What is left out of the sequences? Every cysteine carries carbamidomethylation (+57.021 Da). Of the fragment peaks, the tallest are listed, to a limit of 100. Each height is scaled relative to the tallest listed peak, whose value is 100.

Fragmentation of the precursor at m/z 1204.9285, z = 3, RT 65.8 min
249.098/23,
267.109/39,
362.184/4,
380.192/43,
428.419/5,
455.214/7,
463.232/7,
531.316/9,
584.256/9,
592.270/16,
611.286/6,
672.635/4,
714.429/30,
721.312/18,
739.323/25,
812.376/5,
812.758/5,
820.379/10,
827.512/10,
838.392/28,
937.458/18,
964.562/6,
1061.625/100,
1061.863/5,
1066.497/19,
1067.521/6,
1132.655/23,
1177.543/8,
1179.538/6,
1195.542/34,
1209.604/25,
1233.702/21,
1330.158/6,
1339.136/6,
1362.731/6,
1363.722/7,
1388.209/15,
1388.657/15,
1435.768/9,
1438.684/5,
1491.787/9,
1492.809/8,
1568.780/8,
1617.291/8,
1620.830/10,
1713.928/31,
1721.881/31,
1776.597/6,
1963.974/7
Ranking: {"EHITEEVVEEPEEVEITEEETAPHINVNIVR": 0.99}
Modified residues: none
Chemical formula: C155H246N40O59
Calculated mass: 3611.7479 Da
Precursor mass error: +4.4 ppm
Backbone bonds with an ion: 18 of 30
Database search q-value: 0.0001
Species: Drosophila melanogaster
Neutral mass: 3611.764 Da
Residues whose order the peaks leave open: E1-H2, T4-E6, P11-V14, E15-I16, N26-R31
Matched peaks:
b2-18: 249.098
b2: 267.109
b3-18: 362.184
b3: 380.192
int(VEEP): 455.214
b4-18: 463.232
y9^2: 531.316
int(PEEVE): 584.256
b5-18: 592.270
y6: 714.429
b6-18: 721.312
b6: 739.323
b7-18: 820.379
y7: 827.512
b7: 838.392
b8: 937.458
y8: 964.562
y9: 1061.625
b9: 1066.497
y10: 1132.655
b10-18: 1177.543
b10: 1195.542
y21^2: 1209.604
y11: 1233.702
y23-17^2: 1330.158
y12: 1362.731
y24^2: 1388.209
y13: 1491.787
y28^2: 1617.291
y14: 1620.830
y15: 1721.881
y17: 1963.974

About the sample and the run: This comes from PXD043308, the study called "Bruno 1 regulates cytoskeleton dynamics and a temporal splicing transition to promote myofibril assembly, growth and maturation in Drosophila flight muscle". Source species: Drosophila melanogaster. Conditions of this sample: material: flight muscle. Proteins were digested with trypsin. Run on Q Exactive HF, fragmented with HCD.